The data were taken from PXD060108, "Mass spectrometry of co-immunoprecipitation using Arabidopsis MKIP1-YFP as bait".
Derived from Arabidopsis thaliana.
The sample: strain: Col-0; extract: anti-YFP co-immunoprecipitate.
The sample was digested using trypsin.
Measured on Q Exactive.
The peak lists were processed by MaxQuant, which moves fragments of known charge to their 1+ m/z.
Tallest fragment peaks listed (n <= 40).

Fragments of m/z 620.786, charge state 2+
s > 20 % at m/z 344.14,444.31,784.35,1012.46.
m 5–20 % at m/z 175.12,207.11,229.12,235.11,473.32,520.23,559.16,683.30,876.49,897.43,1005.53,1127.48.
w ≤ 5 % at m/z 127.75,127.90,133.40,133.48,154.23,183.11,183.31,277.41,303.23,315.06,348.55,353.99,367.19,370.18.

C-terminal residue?
Arginine, i.e. R.

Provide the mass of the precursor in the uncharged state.
It is 1239.557 Da, since (m/z − 1.00728) × 2 gives that value.

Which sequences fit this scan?
* LDDITYDETR (prob. 0.99)

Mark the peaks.
175.12: y1
229.12: b2
344.14: b3
520.23: y4
683.30: y5
784.35: y6
897.43: y7
1012.46: y8
1127.48: y9

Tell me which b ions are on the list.
b2 and b3.